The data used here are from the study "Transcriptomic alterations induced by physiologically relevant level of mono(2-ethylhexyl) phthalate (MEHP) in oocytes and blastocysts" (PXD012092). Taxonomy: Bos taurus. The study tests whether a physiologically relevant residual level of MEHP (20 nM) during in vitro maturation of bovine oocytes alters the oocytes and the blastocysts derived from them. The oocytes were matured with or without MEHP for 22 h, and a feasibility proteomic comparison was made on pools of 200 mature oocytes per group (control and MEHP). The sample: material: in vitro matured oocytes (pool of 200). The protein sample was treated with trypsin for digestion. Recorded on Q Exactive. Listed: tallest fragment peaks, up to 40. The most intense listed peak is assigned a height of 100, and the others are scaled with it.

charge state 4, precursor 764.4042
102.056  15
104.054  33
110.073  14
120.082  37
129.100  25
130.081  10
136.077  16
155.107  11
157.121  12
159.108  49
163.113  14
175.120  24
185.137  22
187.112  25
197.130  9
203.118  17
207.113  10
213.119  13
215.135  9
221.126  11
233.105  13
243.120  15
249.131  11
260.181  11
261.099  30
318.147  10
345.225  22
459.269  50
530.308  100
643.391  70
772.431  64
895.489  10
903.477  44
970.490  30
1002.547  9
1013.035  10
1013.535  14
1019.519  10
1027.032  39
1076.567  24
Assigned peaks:
175.120	y1
345.225	y3
459.269	y4
530.308	y5
643.391	y6
772.431	y7
903.477	y8
1002.547	y9
1019.519	b9
970.490	b18++
1027.032	b19++
1076.567	b20++
102.056	Imm-E
104.054	Imm-M
110.073	Imm-H
120.082	Imm-F
Ranked matches:
1. SVSFENKNIAVNQLHNSGIVMEIANGLR, probability 0.90
Modifications: none
Chemical formula: C131H216N40O42S
Theoretical neutral mass: 3053.5717 Da
Share of listed intensity explained: 61%
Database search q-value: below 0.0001
Taxon: Bos taurus
Neutral mass: 3053.588 Da